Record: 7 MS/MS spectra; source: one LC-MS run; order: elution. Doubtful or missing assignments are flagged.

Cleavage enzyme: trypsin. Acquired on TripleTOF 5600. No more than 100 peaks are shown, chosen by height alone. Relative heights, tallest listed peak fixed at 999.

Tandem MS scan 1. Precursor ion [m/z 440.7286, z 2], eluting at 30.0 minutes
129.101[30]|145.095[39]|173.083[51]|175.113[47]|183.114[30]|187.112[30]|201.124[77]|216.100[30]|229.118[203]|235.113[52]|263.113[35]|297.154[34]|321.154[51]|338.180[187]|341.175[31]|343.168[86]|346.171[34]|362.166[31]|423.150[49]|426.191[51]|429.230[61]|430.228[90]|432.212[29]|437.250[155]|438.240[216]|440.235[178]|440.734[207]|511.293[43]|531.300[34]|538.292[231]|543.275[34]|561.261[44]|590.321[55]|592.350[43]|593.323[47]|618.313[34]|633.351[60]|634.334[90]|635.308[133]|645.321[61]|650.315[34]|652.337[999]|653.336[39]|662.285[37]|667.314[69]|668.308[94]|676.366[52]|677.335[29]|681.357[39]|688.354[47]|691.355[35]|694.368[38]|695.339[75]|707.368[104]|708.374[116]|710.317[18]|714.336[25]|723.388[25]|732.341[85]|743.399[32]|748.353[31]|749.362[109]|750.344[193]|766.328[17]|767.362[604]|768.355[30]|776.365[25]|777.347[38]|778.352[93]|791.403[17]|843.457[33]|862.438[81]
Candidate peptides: {"LDNTVYR": "90%"}
Assigned peaks: a_2 201.124, b_2 229.118, y_2-NH3 321.154, y_2 338.180, b_4-H2O 426.191, p-NH3^2+ 432.212, y_3 437.250, y_4 538.292, b_5 543.275, y_5-H2O 634.334, y_5-NH3 635.308, y_5 652.337, y_5 isotope 653.336, y_6-H2O 749.362, y_6-NH3 750.344, y_6 767.362

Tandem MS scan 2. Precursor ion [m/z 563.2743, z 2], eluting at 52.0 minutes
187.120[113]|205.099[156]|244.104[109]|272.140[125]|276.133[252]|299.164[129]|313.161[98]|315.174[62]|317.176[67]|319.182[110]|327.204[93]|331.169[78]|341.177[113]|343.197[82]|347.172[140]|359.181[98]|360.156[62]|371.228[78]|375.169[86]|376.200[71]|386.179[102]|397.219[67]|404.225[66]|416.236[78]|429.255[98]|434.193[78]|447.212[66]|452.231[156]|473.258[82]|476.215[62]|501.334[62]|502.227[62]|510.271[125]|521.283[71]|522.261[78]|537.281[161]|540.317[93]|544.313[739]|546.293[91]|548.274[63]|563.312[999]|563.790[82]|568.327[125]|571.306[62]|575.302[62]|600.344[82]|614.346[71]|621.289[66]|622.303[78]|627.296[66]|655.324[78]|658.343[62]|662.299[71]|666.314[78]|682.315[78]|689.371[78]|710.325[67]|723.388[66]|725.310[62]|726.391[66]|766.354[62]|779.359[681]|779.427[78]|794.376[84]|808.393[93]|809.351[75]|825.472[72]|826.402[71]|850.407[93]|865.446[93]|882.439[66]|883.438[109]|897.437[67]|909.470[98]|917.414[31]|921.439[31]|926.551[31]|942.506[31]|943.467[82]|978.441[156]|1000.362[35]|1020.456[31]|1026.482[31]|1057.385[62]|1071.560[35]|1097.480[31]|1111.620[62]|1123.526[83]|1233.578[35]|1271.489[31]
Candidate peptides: {"FGAAPGDAYTR": "70%", "something unlisted": "30%"}
Assigned peaks: b_2 205.099, b_3 276.133, b_4 347.172, y_4 510.271, y_6 682.315, y_7 779.359, y_8 850.407, y_9 921.439

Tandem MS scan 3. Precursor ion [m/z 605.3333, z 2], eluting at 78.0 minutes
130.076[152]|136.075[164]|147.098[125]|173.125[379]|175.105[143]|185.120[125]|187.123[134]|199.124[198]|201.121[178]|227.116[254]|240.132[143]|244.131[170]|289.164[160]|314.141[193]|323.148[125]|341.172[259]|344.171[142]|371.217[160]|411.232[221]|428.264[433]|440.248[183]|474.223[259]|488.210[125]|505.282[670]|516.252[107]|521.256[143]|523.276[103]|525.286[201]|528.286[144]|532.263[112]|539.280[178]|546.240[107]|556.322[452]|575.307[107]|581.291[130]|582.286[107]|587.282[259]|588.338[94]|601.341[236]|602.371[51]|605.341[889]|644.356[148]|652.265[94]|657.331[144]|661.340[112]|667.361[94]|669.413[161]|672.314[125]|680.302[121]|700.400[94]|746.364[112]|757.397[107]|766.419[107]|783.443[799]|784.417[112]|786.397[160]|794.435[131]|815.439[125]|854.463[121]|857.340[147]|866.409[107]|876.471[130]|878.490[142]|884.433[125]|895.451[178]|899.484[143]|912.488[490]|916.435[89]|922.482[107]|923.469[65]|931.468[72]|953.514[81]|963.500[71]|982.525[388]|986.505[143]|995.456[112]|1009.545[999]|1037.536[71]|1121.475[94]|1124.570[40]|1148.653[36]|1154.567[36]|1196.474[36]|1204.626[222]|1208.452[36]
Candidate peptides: {"SLPENLQGPVR": "95%"}
Assigned peaks: a_2 173.125, b_2 201.121, y_4-NH3 411.232, y_4 428.264, y_9^2+ 505.282, y_5 556.322, int PENLQ 582.286, y_6 669.413, y_7-NH3 766.419, y_7 783.443, y_8-NH3 895.451, y_8 912.488, y_9 1009.545

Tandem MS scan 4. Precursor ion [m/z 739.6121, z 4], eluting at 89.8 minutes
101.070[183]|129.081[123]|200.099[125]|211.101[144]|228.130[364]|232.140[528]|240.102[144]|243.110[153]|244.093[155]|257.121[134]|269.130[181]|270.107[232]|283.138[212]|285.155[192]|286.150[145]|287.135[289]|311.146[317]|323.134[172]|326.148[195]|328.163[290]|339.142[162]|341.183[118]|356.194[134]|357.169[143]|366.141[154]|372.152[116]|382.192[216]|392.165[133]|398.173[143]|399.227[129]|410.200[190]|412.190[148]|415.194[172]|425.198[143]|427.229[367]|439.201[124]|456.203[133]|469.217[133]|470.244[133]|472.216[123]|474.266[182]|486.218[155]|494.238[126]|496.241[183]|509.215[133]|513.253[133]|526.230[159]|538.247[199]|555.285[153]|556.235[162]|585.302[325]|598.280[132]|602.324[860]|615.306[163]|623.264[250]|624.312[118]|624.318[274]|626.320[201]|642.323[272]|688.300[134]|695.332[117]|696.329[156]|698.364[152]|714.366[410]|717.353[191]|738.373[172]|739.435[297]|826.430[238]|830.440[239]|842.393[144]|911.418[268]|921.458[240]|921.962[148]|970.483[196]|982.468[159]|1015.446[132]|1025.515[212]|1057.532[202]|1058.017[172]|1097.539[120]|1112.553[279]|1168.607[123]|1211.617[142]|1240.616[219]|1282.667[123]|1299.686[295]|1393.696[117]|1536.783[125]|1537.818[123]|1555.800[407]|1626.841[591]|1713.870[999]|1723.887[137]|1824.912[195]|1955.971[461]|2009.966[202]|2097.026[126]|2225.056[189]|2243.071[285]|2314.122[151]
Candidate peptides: {"VQGAAQSAESANQSAQQANQRLDQIEGR": "99%"}
Assigned peaks: imm(Q) 101.070, b_2 228.130, y_2 232.140, int NQ 243.110, int DQ 244.093, b_3 285.155, int AQS 287.135, int AQQ 328.163, b_4 356.194, b_5-NH3 410.200, int QSAQ 415.194, b_5 427.229, int ANQR 470.244, y_4 474.266, int DQIE 486.218, b_6 555.285, y_5-NH3 585.302, y_5 602.324, b_7-H2O 624.312, b_7 642.323, b_8-H2O 695.332, b_8-NH3 696.329, y_12^2+ 714.366, y_6 717.353, y_7 830.440, b_9 842.393, b_10-H2O 911.418, y_16^2+ 921.458, y_16^2+ isotope 921.962, b_11-H2O 982.468, y_19^2+ 1057.532, y_10-NH3 1211.617, y_11-NH3 1282.667, y_11 1299.686, y_13 1555.800, y_14 1626.841, y_15 1713.870, y_16-NH3 1824.912, y_17 1955.971, y_18-NH3 2009.966, y_19-NH3 2097.026, y_20-H2O 2225.056, y_20 2243.071, y_21 2314.122

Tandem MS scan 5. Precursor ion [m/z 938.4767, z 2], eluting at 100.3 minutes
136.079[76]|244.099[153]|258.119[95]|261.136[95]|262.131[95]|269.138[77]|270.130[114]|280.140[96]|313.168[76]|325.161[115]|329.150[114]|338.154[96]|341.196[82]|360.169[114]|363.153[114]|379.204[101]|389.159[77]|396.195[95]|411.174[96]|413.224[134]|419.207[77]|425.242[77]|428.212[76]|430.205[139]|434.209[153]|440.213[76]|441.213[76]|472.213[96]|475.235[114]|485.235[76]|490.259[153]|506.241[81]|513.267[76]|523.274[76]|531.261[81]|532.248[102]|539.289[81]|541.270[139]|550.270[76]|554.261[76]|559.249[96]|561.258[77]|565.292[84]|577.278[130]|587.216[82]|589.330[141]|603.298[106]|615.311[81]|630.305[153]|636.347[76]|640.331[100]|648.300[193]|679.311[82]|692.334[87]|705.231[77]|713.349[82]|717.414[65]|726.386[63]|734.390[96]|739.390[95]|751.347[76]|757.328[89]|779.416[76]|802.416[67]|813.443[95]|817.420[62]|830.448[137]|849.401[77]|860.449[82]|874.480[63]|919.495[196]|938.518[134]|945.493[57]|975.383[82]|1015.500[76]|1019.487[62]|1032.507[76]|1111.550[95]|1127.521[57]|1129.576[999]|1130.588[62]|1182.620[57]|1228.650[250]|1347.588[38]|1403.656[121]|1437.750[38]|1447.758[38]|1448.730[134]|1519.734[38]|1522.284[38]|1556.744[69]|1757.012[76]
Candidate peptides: {"AAVDAGYVPSDLQVGQTGK": "90%"}
Assigned peaks: b_5 428.212, b_6 485.235, y_5 490.259, y_11^2+ 565.292, y_6 589.330, int PSDLQV 640.331, b_7 648.300, y_8-NH3 813.443, y_9 945.493, y_10-NH3 1015.500, y_11 1129.576, y_11 isotope 1130.588, y_12 1228.650, y_14 1448.730

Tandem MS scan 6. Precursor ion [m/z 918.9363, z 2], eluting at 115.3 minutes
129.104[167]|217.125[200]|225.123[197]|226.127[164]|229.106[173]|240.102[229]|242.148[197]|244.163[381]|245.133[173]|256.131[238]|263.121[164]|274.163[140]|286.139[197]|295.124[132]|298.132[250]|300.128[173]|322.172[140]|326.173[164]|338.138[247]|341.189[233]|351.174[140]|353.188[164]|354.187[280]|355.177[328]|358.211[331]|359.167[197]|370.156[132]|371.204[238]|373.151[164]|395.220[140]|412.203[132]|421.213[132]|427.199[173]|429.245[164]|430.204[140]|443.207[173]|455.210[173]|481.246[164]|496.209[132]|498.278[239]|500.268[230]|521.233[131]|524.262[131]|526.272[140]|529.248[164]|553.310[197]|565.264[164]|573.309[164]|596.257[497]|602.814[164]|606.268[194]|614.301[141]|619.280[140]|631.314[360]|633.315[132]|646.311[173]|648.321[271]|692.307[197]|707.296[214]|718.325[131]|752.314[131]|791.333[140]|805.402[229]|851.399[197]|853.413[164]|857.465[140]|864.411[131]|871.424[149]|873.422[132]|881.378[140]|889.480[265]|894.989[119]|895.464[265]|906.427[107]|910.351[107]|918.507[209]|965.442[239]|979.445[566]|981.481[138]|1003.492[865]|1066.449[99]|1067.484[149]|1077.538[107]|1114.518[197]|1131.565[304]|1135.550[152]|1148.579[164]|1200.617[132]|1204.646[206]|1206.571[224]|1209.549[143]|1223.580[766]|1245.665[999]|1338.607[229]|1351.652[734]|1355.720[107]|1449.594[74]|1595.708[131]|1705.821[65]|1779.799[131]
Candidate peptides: {"QLEQDPFGQYMAANPK": "90%"}
Assigned peaks: b_2-NH3 225.123, b_2 242.148, y_2 244.163, y_3 358.211, y_4 429.245, b_4-H2O 481.246, b_5-H2O 596.257, y_6-NH3 614.301, y_6 631.314, y_9 979.445, y_11-NH3 1206.571, y_11 1223.580, y_12 1338.607, y_14 1595.708

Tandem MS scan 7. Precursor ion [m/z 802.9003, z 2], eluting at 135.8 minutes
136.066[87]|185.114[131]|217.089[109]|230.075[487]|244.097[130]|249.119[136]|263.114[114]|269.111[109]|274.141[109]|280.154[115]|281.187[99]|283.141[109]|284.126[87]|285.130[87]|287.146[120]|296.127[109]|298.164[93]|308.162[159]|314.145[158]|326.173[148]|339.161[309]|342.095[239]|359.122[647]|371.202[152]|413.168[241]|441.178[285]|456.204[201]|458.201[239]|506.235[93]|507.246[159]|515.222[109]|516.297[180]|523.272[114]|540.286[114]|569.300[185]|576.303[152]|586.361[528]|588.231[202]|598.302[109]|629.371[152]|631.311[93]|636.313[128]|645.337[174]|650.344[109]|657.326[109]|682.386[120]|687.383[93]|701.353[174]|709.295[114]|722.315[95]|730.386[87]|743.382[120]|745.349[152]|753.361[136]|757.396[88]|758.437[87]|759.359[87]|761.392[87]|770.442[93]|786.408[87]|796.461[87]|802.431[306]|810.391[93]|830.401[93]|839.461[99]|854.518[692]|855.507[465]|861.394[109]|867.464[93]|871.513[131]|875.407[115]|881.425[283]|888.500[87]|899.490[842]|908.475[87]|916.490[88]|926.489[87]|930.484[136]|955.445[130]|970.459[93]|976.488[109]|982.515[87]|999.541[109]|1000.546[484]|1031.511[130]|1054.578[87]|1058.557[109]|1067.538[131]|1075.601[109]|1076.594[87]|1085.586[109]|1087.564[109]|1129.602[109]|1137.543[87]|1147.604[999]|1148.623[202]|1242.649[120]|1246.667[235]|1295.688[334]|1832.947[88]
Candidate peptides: {"DNEVFTPTDLINAR": "90%"}
Assigned peaks: b_2 230.075, b_3-NH3 342.095, b_3 359.122, y_5 586.361, b_5-NH3 588.231, y_8 899.490, y_9-H2O 982.515, y_9 1000.546, y_10-H2O 1129.602, y_10 1147.604, y_11 1246.667